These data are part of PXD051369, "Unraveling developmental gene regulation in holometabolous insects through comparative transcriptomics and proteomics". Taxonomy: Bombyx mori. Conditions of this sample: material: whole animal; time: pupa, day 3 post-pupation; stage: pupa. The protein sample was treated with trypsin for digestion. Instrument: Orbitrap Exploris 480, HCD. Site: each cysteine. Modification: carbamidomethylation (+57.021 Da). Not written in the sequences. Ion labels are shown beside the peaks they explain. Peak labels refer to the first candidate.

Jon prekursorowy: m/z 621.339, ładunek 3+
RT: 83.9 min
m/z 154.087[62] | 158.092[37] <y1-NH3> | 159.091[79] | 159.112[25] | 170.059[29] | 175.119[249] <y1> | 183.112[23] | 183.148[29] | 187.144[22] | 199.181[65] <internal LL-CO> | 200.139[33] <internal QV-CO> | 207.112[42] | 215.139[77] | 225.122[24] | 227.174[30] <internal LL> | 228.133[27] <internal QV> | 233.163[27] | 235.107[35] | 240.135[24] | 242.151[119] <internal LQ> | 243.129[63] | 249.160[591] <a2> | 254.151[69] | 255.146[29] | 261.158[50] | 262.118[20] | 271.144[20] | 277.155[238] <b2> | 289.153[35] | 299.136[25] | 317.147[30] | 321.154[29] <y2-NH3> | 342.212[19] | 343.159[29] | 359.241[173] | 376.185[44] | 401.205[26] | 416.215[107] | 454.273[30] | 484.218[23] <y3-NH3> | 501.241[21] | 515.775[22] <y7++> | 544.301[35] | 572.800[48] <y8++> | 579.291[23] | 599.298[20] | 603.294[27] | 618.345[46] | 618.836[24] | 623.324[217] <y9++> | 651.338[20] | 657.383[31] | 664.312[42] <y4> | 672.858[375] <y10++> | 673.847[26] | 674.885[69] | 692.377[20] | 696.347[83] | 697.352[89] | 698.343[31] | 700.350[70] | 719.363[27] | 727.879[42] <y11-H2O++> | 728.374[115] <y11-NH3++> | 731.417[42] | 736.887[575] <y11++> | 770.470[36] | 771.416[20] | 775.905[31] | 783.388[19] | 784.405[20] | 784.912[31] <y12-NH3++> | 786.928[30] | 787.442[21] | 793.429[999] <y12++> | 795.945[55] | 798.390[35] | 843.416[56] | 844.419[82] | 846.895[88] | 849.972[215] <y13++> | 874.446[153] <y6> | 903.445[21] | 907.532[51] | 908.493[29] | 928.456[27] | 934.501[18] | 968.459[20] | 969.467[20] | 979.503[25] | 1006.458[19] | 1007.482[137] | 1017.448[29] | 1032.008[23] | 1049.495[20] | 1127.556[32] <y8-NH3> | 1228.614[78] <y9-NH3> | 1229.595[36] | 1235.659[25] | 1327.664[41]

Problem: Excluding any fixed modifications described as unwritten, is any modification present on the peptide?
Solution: Nope.

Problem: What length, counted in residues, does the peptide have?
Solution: Number of residues: 14.

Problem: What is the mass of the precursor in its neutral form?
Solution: That works out to 1860.995 Da: (m/z − 1.00728) × 3.

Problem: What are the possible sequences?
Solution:
1) YLLQVTNRPIYYYR (very high, 99%)

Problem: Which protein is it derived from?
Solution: Carboxylesterase type B domain-containing protein (733006, A0A8R2M7F2), residues 496 to 509 (shared; other genes: 3).